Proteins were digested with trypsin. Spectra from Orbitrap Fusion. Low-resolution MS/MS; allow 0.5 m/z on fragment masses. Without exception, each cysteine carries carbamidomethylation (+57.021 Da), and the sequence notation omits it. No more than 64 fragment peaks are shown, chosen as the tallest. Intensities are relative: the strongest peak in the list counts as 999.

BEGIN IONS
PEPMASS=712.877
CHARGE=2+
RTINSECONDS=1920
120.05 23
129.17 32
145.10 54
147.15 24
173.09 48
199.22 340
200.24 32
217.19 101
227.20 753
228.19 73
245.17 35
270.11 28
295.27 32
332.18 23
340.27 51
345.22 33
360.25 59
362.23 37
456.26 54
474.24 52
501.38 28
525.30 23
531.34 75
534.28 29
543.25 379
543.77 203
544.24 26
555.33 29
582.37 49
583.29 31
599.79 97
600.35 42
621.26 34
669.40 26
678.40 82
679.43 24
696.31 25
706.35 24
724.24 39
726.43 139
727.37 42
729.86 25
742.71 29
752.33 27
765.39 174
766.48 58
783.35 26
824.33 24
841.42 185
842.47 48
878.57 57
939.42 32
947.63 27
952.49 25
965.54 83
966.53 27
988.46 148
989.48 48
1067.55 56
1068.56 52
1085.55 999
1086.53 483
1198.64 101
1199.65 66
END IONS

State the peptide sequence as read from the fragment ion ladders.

Precursor m/z 712.877 at 2+ works out to 1423.739 Da neutral mass.

From the C-terminus, the y series, with water plus one proton (19.018) as its origin:
y1 147.15: +128.13 = K/Q
y3 362.23: +215.08 = a gap, perhaps K/Q + S, or N + T
y4 525.30: +163.07 = Y
y5 582.37: +57.07 = G
y6 669.40: +87.03 = S
y7 726.43: +57.03 = G
y8 841.42: +114.99 = D
y9 988.46: +147.04 = F
y10 1085.55: +97.09 = P
y11 1198.64: +113.09 = L/I
Step from the final y ion to the whole peptide (MH+): 226.11 = a gap, perhaps E + P, or L/I + L/I

The b ladder begins at 1.007 (a proton) and is read from the N-terminus:
b2 227.20: +226.19 = a gap, perhaps E + P, or L/I + L/I
b3 340.27: +113.07 = L/I

Combined: <226.19>LPFDGSGY<215.08>(K/Q). These steps give only the mass of each gap. Each L may be isoleucine.

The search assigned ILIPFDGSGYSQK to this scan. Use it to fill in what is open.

Gap 226.19 -> IL (226.168)
Gap 215.08 -> SQ (215.091)
Its calculated mass is 1423.735 Da, and the precursor gives 1423.739.

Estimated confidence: almost certain
Fragment matches:
m/z 147.15: y_1
m/z 362.23: y_3
m/z 525.30: y_4
m/z 582.37: y_5
m/z 669.40: y_6
m/z 726.43: y_7
m/z 841.42: y_8
m/z 988.46: y_9
m/z 1085.55: y_10
m/z 543.25: y_10++
m/z 1198.64: y_11
m/z 599.79: y_11++
m/z 227.20: b_2
m/z 340.27: b_3
m/z 129.17: y_1-H2O
m/z 345.22: y_3-NH3
m/z 824.33: y_8-NH3
m/z 1067.55: y_10-H2O
m/z 199.22: a_2
m/z 120.05: imm F
m/z 727.37: y_7 13C
m/z 842.47: y_8 13C
m/z 989.48: y_9 13C
m/z 1086.53: y_10 13C
m/z 1199.65: y_11 13C